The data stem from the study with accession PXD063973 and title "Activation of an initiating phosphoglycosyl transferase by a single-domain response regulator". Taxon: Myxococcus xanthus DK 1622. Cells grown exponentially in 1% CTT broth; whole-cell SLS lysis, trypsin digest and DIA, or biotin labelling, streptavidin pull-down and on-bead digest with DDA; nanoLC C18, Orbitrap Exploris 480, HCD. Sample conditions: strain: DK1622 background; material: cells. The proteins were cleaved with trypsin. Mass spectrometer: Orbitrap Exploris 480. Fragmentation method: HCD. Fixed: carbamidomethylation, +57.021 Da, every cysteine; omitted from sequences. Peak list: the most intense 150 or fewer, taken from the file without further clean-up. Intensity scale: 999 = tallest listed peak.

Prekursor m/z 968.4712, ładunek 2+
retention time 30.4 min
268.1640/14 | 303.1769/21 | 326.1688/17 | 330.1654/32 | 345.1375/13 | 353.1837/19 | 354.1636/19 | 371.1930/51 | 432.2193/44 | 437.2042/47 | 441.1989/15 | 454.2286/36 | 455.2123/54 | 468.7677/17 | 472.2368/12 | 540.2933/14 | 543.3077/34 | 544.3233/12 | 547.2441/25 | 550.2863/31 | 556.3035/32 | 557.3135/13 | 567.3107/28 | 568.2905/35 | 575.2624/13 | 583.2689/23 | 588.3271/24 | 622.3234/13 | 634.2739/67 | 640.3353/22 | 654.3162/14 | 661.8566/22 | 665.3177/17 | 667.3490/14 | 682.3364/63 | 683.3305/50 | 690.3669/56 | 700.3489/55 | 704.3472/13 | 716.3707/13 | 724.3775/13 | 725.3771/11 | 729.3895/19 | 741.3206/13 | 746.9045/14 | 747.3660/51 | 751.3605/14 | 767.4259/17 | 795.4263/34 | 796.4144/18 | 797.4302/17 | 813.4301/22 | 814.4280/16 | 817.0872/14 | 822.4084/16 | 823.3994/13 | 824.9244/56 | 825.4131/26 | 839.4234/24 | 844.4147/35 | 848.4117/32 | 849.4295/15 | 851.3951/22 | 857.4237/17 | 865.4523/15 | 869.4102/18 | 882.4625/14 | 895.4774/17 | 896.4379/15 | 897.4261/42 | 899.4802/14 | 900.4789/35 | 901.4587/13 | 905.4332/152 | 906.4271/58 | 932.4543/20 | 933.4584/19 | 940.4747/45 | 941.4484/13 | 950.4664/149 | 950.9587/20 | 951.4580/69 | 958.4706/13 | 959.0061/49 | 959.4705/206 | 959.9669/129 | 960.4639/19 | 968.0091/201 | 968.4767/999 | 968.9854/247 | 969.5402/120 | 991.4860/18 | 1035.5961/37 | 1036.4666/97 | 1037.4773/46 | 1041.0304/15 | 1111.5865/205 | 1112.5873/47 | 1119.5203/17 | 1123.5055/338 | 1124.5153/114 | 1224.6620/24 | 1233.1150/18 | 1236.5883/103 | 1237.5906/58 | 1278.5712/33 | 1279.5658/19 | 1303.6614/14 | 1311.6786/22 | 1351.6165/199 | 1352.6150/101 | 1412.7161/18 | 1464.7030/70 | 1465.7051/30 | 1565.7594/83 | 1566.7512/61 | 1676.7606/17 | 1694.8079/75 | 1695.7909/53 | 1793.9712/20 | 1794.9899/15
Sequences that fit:
1) QLETLDISMGTLSDEGAR, probability 99%
Mods: none
Calculated mass: 1934.9255 Da
Error: +1.2 ppm
Matched intensity: 63%
Bond coverage: 14 of 17
Protein's organism: Myxococcus xanthus
Cleavage: one end was not made by the enzyme
Order not shown by the fragments: Q1-L2, G16-R18
Annotated peaks: y3 = 303.18, internal TLD = 330.17, b3-H2O = 353.18, b3-NH3 = 354.16, b3 = 371.19, y4 = 432.22, b4-H2O = 454.23, b4-NH3 = 455.21, b4 = 472.24, y5 = 547.24, b5-H2O = 567.31, b5-NH3 = 568.29, y6 = 634.27, b6-H2O = 682.34, b6-NH3 = 683.33, b6 = 700.35, y7 = 747.37, b7-H2O = 795.43, b7-NH3 = 796.41, b7 = 813.43, b7 isotope = 814.43, y8 = 848.41, b8-H2O = 882.46, b8 = 900.48, y9 = 905.43, precursor-H2O 2+ = 959.47, precursor-H2O 2+ isotope = 959.97, precursor-H2O 2+ 2nd isotope = 960.46, precursor 2+ = 968.48, precursor 2+ isotope = 968.99, y10 = 1036.47, y10 isotope = 1037.48, y11 = 1123.51, y11 isotope = 1124.52, y12 = 1236.59, y12 isotope = 1237.59, y13 = 1351.62, y13 isotope = 1352.62, y14 = 1464.70, y14 isotope = 1465.71, y15 = 1565.76, y15 isotope = 1566.75, y16-H2O = 1676.76, y16 = 1694.81